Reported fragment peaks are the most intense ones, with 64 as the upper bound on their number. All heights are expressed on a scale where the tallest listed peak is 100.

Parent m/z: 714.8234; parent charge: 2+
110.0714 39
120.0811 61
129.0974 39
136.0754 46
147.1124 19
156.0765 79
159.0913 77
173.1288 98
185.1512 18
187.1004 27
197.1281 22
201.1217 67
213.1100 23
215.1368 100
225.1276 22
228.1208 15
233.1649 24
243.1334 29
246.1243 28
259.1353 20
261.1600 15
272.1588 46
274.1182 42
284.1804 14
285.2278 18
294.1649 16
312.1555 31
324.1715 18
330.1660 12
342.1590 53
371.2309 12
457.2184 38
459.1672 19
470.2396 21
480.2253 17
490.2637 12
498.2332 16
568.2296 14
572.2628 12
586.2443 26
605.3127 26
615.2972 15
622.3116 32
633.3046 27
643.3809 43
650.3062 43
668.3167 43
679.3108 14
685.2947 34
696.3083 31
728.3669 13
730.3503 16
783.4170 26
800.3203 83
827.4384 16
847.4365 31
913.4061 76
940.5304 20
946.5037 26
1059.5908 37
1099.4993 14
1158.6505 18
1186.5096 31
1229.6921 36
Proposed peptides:
1. ELSWIDVEDWH: 99%
Mods: none
Monoisotopic mass: 1427.6357 Da
Matched intensity: 36%
Neutral mass: 1427.632 Da
Ions assigned: 156.08 = y_1 +H, 342.16 = y_2 +W, 685.29 = y_5 +VED, 800.32 = y_6 +D, 913.41 = y_7 +I, 1099.50 = y_8 +W, 1186.51 = y_9 +S, 650.31 = y_10²⁺ +L, 243.13 = b_2 +EL, 330.17 = b_3 +S, 225.13 = b_2-H2O, 312.16 = b_3-H2O, 498.23 = b_4-H2O, 215.14 = a_2, 110.07 = imm(H), 159.09 = imm(W)

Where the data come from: The peptides result from digestion with trypsin.